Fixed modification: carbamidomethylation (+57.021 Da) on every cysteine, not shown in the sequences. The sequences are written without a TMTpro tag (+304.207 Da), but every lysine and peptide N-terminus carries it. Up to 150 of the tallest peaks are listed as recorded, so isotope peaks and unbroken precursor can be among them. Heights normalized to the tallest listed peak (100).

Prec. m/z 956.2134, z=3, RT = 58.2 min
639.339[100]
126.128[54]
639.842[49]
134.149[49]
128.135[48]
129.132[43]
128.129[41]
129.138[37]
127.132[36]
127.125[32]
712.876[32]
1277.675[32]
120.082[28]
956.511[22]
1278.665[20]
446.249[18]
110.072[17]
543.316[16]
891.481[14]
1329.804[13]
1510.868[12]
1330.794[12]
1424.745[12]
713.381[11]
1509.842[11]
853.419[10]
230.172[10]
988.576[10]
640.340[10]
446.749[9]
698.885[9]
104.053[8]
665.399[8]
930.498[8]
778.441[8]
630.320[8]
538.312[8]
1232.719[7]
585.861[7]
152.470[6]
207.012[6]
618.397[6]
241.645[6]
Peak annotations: 1329.804 = y9, 665.399 = y9^2+, 988.576 = y15^2+, 446.249 = b5^2+, 538.312 = b7^2+, 1277.675 = b9, 639.339 = b9^2+, 1424.745 = b10, 712.876 = b10^2+, 120.082 = imm(F), 126.128 = tag reporter, 127.125 = tag reporter, 127.132 = tag reporter, 128.129 = tag reporter, 128.135 = tag reporter, 129.132 = tag reporter, 129.138 = tag reporter, 134.149 = tag reporter, 446.749 = b5^2+ iso1, 639.842 = b9^2+ iso1, 640.340 = b9^2+ iso2, 713.381 = b10^2+ iso1
Proposed peptide: RDSLDLASDFLPPIKETDLL (0.90)
Modified residues: only the fixed ones; Formula: C117[13C]14H214N26[15N]4O40; Theoretical neutral mass: 2865.5985 Da; Precursor error: +6.9 ppm; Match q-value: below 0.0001; Protein match: Aquaporin-4 (Aqp4, A0A5F8MQ17); Protein positions: 311-330; Precursor neutral mass: 2865.618 Da; Order not shown by the fragments: R1-D5, L6-A7, S8-D9, P12-L20

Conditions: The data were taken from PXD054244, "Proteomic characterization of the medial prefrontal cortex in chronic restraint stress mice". The biological source of the sample is Mus musculus. The sample was digested using trypsin. Instrument used: Orbitrap Fusion Lumos.